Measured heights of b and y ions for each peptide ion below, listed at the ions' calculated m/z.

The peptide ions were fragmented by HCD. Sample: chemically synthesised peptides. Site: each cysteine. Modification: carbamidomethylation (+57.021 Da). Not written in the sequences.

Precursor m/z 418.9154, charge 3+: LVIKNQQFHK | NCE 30
147.113 26 y1
213.160 36 b2
284.172 25 y2
401.204 2 y6^2
431.240 16 y3
465.251 58 y7^2
521.793 100 y8^2
559.299 18 y4
571.327 29 y9^2
687.357 46 y5
801.400 3 y6
929.495 47 y7

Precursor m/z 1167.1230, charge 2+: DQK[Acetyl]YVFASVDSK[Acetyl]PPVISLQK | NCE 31
244.093 3 b2
275.171 2 y2
388.255 3 y3
414.198 51 b3
475.287 15 y4
577.262 18 b4
588.372 10 y5
676.330 8 b5
784.493 6 y7
823.398 2 b6
881.545 100 y8
894.436 3 b7
1051.651 6 y9
1138.683 9 y10
1253.710 10 y11
1352.778 5 y12
1439.810 10 y13
1510.848 8 y14
1657.916 9 y15

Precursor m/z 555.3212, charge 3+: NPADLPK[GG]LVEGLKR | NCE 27
175.119 14 y1
212.103 25 b2
283.140 11 b3
301.685 4 y5^2
351.219 7 y6^2
398.167 11 b4
407.761 9 y7^2
473.319 21 y4
482.267 5 b8^2
577.356 100 y9^2
602.362 46 y5
633.898 50 y10^2
681.375 5 b12^2
691.412 77 y11^2
701.430 30 y6
726.930 80 y12^2
775.457 32 y13^2
814.515 11 y7
850.442 9 b7
963.526 5 b8
1153.705 4 y9

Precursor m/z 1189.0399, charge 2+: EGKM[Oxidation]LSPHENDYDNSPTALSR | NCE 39
175.119 30 y1
262.151 28 y2
315.166 12 b3
375.235 11 y3
446.272 14 y4
644.373 44 y6
731.405 19 y7
809.858 21 y14^2
845.448 100 y8
858.385 13 y15^2
960.474 13 y9
1123.538 57 y10
1124.519 26 y20^2
1238.565 17 y11
1352.608 33 y12
1481.650 29 y13
1618.709 11 y14
1715.762 48 y15

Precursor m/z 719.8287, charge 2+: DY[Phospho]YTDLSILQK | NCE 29
147.113 12 y1
275.171 12 y2
359.064 100 b2
388.255 27 y3
501.340 12 y4
522.127 19 b3
588.372 34 y5
623.175 10 b4
701.456 18 y6
738.202 10 b5
816.483 40 y7
851.286 4 b6
917.530 58 y8
938.318 2 b7
1080.594 51 y9

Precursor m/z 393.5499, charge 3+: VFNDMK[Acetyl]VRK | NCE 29
147.113 29 y1
247.144 11 b2
286.698 4 y4^2
303.214 22 y2
352.218 41 y5^2
402.282 36 y3
409.731 26 y6^2
466.753 92 y7^2
540.287 100 y8^2
572.388 54 y4
703.428 64 y5
818.455 71 y6
932.498 33 y7

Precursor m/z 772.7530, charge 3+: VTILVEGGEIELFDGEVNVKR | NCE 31
175.119 30 y1
201.123 64 b2
303.214 18 y2
314.207 38 b3
401.233 5 y7^2
402.282 6 y3
427.292 50 b4
516.325 20 y4
526.360 8 b5
532.280 6 y9^2
588.822 8 y10^2
615.394 18 y5
653.344 15 y11^2
709.886 14 y12^2
744.436 8 y6
774.407 2 y13^2
801.458 88 y7
802.918 15 y14^2
831.428 74 y15^2
895.950 100 y16^2
898.488 6 b9
916.485 82 y8
945.484 94 y17^2
1002.026 65 y18^2
1011.572 6 b10
1058.568 23 y19^2
1063.553 85 y9
1109.092 8 y20^2
1176.637 47 y10
1305.680 45 y11
1418.764 14 y12

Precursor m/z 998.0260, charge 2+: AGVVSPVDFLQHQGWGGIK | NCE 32
147.113 16 y1
228.134 100 b3
260.197 6 y2
317.218 9 y3
327.203 16 b4
374.240 21 y4
414.235 18 b5
511.287 4 b6
560.319 11 y5
610.356 6 b7
617.341 37 y6
693.352 6 y12^2
745.399 26 y7
791.412 58 y14^2
834.928 31 y15^2
872.451 5 b9
882.458 52 y8
884.462 18 y16^2
1010.517 21 y9
1123.601 19 y10
1270.669 28 y11
1385.696 24 y12
1435.733 10 b14
1484.765 9 y13
1581.817 63 y14
1668.849 29 y15

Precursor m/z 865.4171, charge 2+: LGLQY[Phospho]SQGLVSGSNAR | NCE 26
171.113 4 b2
175.119 7 y1
246.156 5 y2
284.197 8 b3
360.199 7 y3
412.255 16 b4
447.231 7 y4
504.252 29 y5
591.284 100 y6
655.285 24 b5
690.353 63 y7
723.822 30 y13^2
742.317 9 b6
780.364 20 y14^2
803.437 16 y8
808.875 9 y15^2
860.458 69 y9
870.376 15 b7
927.397 8 b8
988.517 24 y10
1040.481 15 b9
1075.549 53 y11
1139.550 20 b10
1226.582 4 b11
1318.579 37 y12
1446.637 2 y13
1555.715 1 b15